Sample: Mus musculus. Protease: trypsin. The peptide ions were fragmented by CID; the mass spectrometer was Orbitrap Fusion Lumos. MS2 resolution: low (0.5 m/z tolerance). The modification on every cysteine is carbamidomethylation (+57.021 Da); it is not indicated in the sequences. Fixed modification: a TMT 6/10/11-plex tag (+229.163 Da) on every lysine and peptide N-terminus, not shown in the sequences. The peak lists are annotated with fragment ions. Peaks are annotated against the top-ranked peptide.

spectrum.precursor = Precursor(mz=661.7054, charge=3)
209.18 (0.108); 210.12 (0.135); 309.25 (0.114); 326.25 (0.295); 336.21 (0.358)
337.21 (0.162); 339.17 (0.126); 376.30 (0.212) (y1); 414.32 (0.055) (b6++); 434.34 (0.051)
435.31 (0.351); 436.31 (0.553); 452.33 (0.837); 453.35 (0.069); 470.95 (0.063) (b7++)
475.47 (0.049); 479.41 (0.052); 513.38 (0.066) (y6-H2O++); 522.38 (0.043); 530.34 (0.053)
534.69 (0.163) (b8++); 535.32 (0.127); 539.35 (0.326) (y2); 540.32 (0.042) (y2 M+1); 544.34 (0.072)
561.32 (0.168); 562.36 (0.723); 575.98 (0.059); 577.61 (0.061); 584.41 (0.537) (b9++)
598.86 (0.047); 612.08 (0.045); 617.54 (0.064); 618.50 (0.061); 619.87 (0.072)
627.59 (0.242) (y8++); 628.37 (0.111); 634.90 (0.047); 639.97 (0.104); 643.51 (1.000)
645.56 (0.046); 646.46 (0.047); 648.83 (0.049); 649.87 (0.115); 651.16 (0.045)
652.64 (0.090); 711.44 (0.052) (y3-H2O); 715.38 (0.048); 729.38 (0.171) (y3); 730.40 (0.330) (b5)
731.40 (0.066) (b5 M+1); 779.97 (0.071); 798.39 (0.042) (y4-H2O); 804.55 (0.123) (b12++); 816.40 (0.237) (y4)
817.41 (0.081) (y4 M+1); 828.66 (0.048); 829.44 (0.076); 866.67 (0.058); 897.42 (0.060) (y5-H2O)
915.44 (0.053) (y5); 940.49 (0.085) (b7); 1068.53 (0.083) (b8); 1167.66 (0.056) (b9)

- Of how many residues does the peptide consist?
  13 residues long.

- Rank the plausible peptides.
  1. INGSEPLQVSW[Trp->Kynurenin]YK - 0.90

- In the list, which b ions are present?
  b5, b6, b7, b8, b9 and b12.

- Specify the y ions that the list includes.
  y1, y2, y3, y4, y5 and y8.